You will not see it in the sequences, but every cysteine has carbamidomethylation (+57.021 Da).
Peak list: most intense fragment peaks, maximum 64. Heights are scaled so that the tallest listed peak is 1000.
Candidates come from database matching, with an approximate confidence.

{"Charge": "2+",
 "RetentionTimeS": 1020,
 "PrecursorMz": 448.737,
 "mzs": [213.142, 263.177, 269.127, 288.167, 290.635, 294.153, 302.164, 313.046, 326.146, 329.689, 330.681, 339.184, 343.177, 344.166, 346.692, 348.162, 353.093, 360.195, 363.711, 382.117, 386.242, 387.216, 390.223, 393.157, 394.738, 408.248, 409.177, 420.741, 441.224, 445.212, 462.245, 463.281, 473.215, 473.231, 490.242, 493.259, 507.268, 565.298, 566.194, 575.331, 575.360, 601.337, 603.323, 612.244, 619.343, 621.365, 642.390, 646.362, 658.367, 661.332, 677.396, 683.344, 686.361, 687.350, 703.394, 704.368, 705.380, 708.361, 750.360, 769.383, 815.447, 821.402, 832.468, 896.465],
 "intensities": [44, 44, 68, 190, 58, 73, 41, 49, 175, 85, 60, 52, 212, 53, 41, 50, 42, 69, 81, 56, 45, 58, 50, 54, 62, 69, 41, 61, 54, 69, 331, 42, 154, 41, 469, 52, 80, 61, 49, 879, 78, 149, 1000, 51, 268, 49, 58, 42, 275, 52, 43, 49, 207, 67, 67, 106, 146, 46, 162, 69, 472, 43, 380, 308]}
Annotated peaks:
- y(2)+, 294.153
- b(5)++, 302.164
- b(3)-NH3+, 326.146
- b(3)+, 343.177
- a(4)+, 462.245
- b(4)-NH3+, 473.215
- b(4)+, 490.242
- a(5)+, 575.331
- b(5)+, 603.323
- y(5)-CH4SO+, 619.343
- y(5)+, 683.344
- b(6)-CH4SO+, 686.361
- b(6)+, 750.360
- p+, 896.465
Peptide call: GREFLM[+15.9949]K
Estimated probability: 95%
Other possibilities: nothing close
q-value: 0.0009; Protein's organism: Caulobacter vibrioides; Precursor neutral mass: 895.459 Da

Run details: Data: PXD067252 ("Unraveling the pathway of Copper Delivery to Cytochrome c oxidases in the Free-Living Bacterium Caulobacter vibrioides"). The sample derives from Caulobacter vibrioides NA1000. Sample conditions: strain: NA1000; material: whole cells. The proteins were cleaved with trypsin. Run on timsTOF Pro.